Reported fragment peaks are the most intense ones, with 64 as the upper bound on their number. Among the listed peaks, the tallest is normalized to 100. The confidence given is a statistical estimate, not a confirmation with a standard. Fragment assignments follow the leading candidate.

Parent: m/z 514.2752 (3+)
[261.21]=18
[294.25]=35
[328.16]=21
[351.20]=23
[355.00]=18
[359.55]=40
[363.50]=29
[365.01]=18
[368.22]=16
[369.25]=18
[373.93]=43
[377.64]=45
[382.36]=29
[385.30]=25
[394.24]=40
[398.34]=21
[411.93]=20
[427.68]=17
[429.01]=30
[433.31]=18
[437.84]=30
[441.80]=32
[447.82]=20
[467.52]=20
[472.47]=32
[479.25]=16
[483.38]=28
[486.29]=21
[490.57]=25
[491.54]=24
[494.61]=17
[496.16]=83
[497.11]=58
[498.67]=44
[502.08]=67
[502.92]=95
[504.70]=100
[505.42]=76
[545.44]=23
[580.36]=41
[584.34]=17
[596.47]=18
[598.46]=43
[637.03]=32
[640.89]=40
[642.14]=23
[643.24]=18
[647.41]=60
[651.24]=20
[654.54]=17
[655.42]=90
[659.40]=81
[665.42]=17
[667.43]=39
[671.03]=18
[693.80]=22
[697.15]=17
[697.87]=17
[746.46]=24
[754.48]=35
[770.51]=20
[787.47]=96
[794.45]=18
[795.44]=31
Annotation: b6++ = 377.64 | y3 = 382.36 | y6++ = 394.24 | b7++ = 441.80 | b8++ = 498.67 | y4 = 545.44 | b9++ = 580.36 | b10++ = 637.03 | b5 = 655.42 | y5 = 659.40 | b6 = 754.48 | y6 = 787.47
Leading candidate: K[+8.0142]QFDQVQNYINK[+8.0142]
P(correct): 99%
Modifications: a heavy SILAC label on K1 and a heavy SILAC label on K12
Molecular formula: C56[13C]12H105N15[15N]4O21
Precursor error: +1.4 ppm
Bond coverage: 6 of 11
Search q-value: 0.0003
Species: Staphylococcus aureus

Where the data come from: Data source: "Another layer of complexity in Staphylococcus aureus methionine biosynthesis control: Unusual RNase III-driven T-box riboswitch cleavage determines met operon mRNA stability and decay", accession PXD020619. The analysed material came from Staphylococcus aureus subsp. aureus str. Newman. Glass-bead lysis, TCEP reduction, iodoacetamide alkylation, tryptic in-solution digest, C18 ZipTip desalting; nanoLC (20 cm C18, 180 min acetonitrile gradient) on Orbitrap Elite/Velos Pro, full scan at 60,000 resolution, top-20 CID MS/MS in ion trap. Peptides were produced with trypsin as the protease. Method used for fragmentation: CID. Fragment tolerance: 0.5 m/z.